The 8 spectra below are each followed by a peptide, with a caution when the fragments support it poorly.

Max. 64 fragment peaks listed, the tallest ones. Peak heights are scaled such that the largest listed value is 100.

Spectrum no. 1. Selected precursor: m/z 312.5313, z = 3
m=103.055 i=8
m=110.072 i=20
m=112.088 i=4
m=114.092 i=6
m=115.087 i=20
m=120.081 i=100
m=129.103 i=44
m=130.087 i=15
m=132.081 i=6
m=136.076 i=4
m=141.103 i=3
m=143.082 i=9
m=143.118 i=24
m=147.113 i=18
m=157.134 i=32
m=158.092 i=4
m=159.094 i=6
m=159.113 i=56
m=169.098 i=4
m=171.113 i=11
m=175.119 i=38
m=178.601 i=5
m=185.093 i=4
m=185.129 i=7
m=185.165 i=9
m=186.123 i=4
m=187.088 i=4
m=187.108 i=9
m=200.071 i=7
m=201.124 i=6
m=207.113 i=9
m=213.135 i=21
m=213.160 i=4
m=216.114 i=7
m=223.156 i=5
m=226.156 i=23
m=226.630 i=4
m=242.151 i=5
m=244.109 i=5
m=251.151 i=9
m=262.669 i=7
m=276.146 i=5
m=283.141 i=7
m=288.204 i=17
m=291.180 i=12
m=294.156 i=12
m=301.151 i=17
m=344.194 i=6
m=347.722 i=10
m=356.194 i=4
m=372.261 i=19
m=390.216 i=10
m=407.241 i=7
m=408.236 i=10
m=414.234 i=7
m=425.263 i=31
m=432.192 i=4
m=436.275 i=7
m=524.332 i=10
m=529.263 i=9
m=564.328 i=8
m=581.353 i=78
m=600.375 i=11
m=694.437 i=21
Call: VAALGVHLR
Chance of being right: 0.99
Elemental formula: C42H74N14O10
Error: +0.9 ppm
Explained intensity: 38%
Protein's organism: Neurospora crassa
Precursor neutral mass: 934.572 Da
Annotated peaks: 175.119 = y1 +R | 288.204 = y2 +L | 425.263 = y3 +H | 213.135 = y3 2+ | 524.332 = y4 +V | 262.669 = y4 2+ | 581.353 = y5 +G | 291.180 = y5 2+ | 694.437 = y6 +L | 347.722 = y6 2+ | 171.113 = b2 +VA | 242.151 = b3 +A | 158.092 = y1-NH3 | 408.236 = y3-NH3 | 564.328 = y5-NH3 | 143.118 = a2 | 294.156 = internal GVH | 407.241 = internal LGVH | 110.072 = immonium H | 112.088 = immonium R-NH3

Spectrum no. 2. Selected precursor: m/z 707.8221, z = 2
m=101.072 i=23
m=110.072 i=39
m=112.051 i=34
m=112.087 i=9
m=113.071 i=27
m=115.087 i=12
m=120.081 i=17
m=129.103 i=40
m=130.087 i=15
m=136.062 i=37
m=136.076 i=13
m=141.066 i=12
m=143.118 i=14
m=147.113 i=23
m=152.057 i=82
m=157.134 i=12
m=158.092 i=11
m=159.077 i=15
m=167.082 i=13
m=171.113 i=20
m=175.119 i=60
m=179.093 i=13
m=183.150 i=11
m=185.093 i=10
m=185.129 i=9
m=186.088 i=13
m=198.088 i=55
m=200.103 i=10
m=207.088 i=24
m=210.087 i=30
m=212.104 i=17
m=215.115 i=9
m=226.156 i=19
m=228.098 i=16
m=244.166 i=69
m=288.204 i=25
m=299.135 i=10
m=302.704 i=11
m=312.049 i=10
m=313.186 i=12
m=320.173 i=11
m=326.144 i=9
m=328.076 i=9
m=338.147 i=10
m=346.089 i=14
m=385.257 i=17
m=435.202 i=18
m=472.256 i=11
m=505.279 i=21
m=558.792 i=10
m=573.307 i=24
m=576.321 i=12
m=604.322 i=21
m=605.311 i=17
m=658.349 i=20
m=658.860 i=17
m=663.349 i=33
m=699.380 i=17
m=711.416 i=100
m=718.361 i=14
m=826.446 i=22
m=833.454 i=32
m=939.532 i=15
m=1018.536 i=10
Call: ASS[+79.9663]AGQGLSAGGFPK
Chance of being right: 0.90
Lower-ranked matches: AS[+79.9663]SAGQGLSAGGFPK [0.05]
The fragments leave the site open.
Elemental formula: C57H92N17O23P
Error: +0.5 ppm
Explained intensity: 28%
Protein's organism: Neurospora crassa
Precursor neutral mass: 1413.630 Da
Annotated peaks (top candidate): 147.113 = y1 +K | 244.166 = y2 +P | 505.279 = y5 +GGF | 576.321 = y6 +A | 663.349 = y7 +S | 833.454 = y9 +GL | 1018.536 = y11 +GQ | 159.077 = b2 +AS | 129.103 = y1-H2O | 130.087 = y1-NH3 | 226.156 = y2-H2O | 472.256 = y10-H2O 2+ | 141.066 = b2-H2O | 228.098 = b3-H3PO4 | 299.135 = b4-H3PO4 | 186.088 = internal AGG | 101.072 = immonium Q | 120.081 = immonium F

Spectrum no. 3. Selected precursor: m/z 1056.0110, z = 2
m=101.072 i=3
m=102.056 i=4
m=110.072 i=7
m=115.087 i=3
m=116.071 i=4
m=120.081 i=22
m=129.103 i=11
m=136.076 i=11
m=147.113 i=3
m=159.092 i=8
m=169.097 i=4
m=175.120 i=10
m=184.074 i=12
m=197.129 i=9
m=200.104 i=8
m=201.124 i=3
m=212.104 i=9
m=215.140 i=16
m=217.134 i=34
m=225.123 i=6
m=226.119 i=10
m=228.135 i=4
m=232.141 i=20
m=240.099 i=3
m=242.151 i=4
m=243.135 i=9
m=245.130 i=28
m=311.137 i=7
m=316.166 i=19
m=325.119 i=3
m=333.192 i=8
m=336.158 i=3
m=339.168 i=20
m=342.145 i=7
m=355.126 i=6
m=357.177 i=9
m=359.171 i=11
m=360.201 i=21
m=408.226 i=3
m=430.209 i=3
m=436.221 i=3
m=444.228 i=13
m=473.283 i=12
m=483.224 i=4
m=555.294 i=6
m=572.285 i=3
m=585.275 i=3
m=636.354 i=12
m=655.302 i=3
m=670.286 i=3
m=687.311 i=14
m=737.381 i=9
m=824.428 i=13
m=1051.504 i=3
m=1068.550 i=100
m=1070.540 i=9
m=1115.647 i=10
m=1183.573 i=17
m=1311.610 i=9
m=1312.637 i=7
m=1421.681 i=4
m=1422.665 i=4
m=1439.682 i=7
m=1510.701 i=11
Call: ELNPFAQQDPFSTYIQGR
Chance of being right: 0.99
Elemental formula: C95H139N25O30
Error: -2.1 ppm
Explained intensity: 77%
Protein's organism: Neurospora crassa
Precursor neutral mass: 2110.007 Da
Annotated peaks: 175.120 = y1 +R | 232.141 = y2 +G | 360.201 = y3 +Q | 473.283 = y4 +I | 636.354 = y5 +Y | 737.381 = y6 +T | 824.428 = y7 +S | 1068.550 = y9 +PF | 1183.573 = y10 +D | 1311.610 = y11 +Q | 1439.682 = y12 +Q | 1510.701 = y13 +A | 243.135 = b2 +EL | 357.177 = b3 +N | 1051.504 = y9-NH3 | 1421.681 = y12-H2O | 1422.665 = y12-NH3 | 225.123 = b2-H2O | 339.168 = b3-H2O | 436.221 = b4-H2O | 655.302 = b6-NH3 | 102.056 = a1 | 215.140 = a2 | 200.104 = internal AQ | 212.104 = internal NP | 217.134 = internal PF-CO | 228.135 = internal LN | 242.151 = internal IQ | 245.130 = internal PF | 316.166 = internal PFA | 336.158 = internal FST | 359.171 = internal NPF | 430.209 = internal NPFA | 444.228 = internal PFAQ | 572.285 = internal PFAQQ | 687.311 = internal PFAQQD | 101.072 = immonium Q | 120.081 = immonium F | 136.076 = immonium Y

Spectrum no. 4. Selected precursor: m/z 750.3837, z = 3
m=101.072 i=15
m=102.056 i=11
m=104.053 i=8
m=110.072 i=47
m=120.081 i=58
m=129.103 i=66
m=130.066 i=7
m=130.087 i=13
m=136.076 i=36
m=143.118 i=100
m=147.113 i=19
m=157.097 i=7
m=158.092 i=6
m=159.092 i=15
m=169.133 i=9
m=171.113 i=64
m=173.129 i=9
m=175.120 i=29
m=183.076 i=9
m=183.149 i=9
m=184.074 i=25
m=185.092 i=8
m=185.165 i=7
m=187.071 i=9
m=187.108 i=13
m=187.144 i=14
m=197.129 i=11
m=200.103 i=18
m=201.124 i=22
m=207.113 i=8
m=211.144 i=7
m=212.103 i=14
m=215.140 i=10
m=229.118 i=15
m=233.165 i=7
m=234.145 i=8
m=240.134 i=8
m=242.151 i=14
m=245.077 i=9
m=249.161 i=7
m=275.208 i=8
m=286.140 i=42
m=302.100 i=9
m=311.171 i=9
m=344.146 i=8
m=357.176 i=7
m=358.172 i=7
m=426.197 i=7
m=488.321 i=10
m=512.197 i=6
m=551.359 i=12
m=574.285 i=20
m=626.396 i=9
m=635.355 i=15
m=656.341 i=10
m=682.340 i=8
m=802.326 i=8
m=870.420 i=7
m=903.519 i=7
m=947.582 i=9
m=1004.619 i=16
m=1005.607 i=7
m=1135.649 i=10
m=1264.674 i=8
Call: GLADVEDEGVEMGPVTVYLKK
Chance of being right: 0.99
Elemental formula: C99H161N23O34S
Error: -0.2 ppm
Explained intensity: 45%
Protein's organism: Neurospora crassa
Precursor neutral mass: 2248.129 Da
Annotated peaks: 147.113 = y1 +K | 275.208 = y2 +K | 551.359 = y4 +YL | 947.582 = y8 | 1004.619 = y9 +G | 1135.649 = y10 +M | 1264.674 = y11 +E | 171.113 = b2 +GL | 242.151 = b3 +A | 357.176 = b4 +D | 129.103 = y1-H2O | 130.087 = y1-NH3 | 143.118 = a2 | 286.140 = internal ADV | 302.100 = internal DEG | 344.146 = internal DVE | 102.056 = immonium E | 104.053 = immonium M | 136.076 = immonium Y

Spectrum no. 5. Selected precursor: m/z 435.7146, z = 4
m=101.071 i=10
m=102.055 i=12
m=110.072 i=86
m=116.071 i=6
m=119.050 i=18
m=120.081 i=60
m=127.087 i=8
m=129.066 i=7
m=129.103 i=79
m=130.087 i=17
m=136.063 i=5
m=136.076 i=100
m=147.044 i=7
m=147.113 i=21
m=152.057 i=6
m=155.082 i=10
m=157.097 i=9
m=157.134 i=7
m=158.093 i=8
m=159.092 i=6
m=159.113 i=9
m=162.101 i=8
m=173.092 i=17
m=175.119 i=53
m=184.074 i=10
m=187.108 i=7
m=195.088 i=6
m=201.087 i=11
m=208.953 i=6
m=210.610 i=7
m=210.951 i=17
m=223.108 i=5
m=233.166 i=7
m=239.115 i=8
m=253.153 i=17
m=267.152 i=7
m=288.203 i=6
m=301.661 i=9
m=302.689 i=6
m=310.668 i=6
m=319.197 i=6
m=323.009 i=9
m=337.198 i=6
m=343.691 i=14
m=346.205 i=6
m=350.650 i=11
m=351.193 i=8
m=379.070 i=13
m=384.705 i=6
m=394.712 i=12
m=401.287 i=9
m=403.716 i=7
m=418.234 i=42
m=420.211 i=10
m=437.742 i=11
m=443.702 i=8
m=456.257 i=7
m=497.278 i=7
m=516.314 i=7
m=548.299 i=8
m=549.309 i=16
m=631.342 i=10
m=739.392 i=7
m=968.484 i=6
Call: RGHS[+79.9663]LSVSPPWHTAK
Chance of being right: 0.95
Elemental formula: C74H115N24O23P
Error: -0.7 ppm
Explained intensity: 31%
Protein's organism: Neurospora crassa
Precursor neutral mass: 1738.829 Da
Annotated peaks: 147.113 = y1 +K | 319.197 = y3 +TA | 456.257 = y4 +H | 739.392 = y6 +PW | 351.193 = b3 +RGH | 129.103 = y1-H2O | 130.087 = y1-NH3 | 420.211 = b4-H3PO4 | 210.610 = b4-H3PO4 2+ | 267.152 = b5-H3PO4 2+ | 310.668 = b6-H3PO4 2+ | 350.650 = b6-H2O 2+ | 403.716 = b8-H3PO4 2+ | 443.702 = b8-H2O 2+ | 110.072 = immonium H | 159.092 = immonium W

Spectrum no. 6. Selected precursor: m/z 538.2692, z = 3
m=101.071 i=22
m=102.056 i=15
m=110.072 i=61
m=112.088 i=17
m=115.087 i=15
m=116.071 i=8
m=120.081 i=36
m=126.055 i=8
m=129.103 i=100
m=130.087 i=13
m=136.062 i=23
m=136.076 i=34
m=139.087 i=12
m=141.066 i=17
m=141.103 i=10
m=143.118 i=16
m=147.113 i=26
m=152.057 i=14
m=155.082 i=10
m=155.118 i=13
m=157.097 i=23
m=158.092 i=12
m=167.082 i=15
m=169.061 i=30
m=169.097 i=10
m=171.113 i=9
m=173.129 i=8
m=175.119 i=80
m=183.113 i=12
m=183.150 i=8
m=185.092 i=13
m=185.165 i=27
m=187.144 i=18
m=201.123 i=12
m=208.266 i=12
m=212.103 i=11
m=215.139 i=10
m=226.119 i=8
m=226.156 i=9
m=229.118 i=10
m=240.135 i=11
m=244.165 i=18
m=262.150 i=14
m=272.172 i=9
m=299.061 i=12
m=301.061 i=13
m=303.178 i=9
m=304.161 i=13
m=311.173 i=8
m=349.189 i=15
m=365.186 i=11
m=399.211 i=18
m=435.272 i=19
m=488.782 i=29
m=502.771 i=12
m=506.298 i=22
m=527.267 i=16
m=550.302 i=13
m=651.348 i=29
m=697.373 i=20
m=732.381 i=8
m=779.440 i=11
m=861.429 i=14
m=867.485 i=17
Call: QTS[+79.9663]IVHGIGIQHSR
Chance of being right: 0.50
Lower-ranked matches: QT[+79.9663]SIVHGIGIQHSR [0.50]
The fragments leave the site open.
Protein's organism: Neurospora crassa
Precursor neutral mass: 1611.786 Da
Annotated peaks (top candidate): 175.119 = y1 +R | 262.150 = y2 +S | 399.211 = y3 +H | 527.267 = y4 +Q | 697.373 = y6 +GI | 349.189 = y6 2+ | 867.485 = y8 +GI | 502.771 = y9 2+ +H | 158.092 = y1-NH3 | 212.103 = b2-H2O | 101.071 = a1 | 110.072 = immonium H | 112.088 = immonium R-NH3

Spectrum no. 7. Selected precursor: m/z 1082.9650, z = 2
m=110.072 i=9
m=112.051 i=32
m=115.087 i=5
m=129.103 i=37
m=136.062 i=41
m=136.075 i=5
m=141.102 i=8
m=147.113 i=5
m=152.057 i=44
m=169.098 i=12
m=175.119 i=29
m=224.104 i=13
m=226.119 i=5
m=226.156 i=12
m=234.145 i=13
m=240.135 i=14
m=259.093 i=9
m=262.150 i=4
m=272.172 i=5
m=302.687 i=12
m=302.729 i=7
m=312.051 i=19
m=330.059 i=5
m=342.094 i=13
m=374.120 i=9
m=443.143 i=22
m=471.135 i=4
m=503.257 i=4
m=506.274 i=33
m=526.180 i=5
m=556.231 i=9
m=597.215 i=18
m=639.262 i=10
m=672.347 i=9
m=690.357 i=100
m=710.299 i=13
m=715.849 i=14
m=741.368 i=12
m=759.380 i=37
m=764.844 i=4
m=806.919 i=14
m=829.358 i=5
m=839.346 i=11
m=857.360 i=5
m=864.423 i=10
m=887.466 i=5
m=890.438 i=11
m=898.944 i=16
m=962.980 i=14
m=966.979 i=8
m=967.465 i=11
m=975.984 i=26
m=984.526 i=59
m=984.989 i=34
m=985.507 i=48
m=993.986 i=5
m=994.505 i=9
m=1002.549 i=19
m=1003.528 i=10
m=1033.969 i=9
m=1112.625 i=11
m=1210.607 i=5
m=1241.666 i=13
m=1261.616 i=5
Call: ATS[+79.9663]DEEIEKPKS[+79.9663]PSPFSR
Chance of being right: 0.70
Lower-ranked matches: AT[+79.9663]SDEEIEKPKS[+79.9663]PSPFSR [0.25]
The fragments leave the site open.
Protein's organism: Neurospora crassa
Precursor neutral mass: 2163.915 Da
Annotated peaks (top candidate): 175.119 = y1 +R | 262.150 = y2 +S | 506.274 = y4 +PF | 690.357 = y6 +PS | 857.360 = y7 +S[+79.9663] | 1210.607 = y10 +KPK | 672.347 = y6-H2O | 759.380 = y7-H3PO4 | 839.346 = y7-H2O | 887.466 = y8-H3PO4 | 984.526 = y9-H3PO4 | 1112.625 = y10-H3PO4 | 1241.666 = y11-H3PO4 | 806.919 = y14-H3PO4 2+ | 864.423 = y15-H3PO4 2+ | 1033.969 = precursor-H3PO4 2+ | 374.120 = internal DEE

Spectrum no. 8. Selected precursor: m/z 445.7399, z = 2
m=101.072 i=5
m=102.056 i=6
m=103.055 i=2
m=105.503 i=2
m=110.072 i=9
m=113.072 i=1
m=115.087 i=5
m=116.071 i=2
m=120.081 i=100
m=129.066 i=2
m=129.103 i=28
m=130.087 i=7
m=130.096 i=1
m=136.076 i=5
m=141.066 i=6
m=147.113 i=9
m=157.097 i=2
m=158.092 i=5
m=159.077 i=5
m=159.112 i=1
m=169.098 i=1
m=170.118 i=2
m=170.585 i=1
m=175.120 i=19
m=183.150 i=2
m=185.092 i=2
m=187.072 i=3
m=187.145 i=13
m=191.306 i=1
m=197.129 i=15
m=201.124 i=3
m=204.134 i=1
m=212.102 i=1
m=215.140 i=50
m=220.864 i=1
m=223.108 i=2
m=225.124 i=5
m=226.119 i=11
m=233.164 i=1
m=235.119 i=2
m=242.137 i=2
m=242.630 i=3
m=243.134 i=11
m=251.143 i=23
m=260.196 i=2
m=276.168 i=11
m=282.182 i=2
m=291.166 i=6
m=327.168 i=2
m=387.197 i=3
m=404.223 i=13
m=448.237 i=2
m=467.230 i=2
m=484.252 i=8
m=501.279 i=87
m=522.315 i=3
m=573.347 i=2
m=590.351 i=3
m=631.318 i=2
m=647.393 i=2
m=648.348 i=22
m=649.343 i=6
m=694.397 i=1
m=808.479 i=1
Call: ELFPQTR
Chance of being right: 0.98
Elemental formula: C40H63N11O12
Error: -0.6 ppm
Explained intensity: 70%
Protein's organism: Neurospora crassa
Precursor neutral mass: 889.465 Da
Annotated peaks: 175.120 = y1 +R | 276.168 = y2 +T | 404.223 = y3 +Q | 501.279 = y4 +P | 251.143 = y4 2+ | 648.348 = y5 +F | 243.134 = b2 +EL | 158.092 = y1-NH3 | 387.197 = y3-NH3 | 484.252 = y4-NH3 | 242.137 = y4-H2O 2+ | 242.630 = y4-NH3 2+ | 631.318 = y5-NH3 | 225.124 = b2-H2O | 102.056 = a1 | 215.140 = a2 | 226.119 = internal PQ | 327.168 = internal PQT | 101.072 = immonium Q | 120.081 = immonium F

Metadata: organism=Neurospora crassa. Proteins were cut into peptides with trypsin. The instrument used was Q Exactive.